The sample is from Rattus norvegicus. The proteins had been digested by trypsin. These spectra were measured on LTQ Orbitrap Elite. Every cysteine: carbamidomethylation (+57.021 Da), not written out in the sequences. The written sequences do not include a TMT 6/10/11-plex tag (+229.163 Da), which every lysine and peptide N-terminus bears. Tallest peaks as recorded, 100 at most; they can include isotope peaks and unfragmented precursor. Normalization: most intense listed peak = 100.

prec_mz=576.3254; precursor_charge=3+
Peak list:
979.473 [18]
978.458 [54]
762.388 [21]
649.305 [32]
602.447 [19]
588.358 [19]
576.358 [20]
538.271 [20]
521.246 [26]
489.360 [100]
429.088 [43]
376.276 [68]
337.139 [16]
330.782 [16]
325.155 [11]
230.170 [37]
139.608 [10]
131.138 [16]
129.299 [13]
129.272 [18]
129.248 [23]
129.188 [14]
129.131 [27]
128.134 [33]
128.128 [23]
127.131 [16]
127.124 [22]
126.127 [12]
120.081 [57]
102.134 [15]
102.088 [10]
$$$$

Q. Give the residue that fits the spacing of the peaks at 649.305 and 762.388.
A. The gap amounts to 113.083; the matching residue is leucine or isoleucine (L/I) at residue mass 113.084.

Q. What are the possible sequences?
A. CMQLTDFILK, probability 99%

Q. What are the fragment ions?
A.
mz,ion
120.081,F immonium
126.127,tag reporter
127.124,tag reporter
127.131,tag reporter
128.128,tag reporter
128.134,tag reporter
129.131,tag reporter
131.138,tag reporter
230.170,intact tag
376.276,y1
489.360,y2
521.246,b2
602.447,y3
649.305,b3
762.388,b4
978.458,b6

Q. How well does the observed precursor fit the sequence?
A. Calculation gives m/z 576.3261, hence an error of -1.1 ppm.

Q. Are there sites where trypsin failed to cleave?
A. No missed sites.

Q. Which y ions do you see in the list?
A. y1, y2 and y3.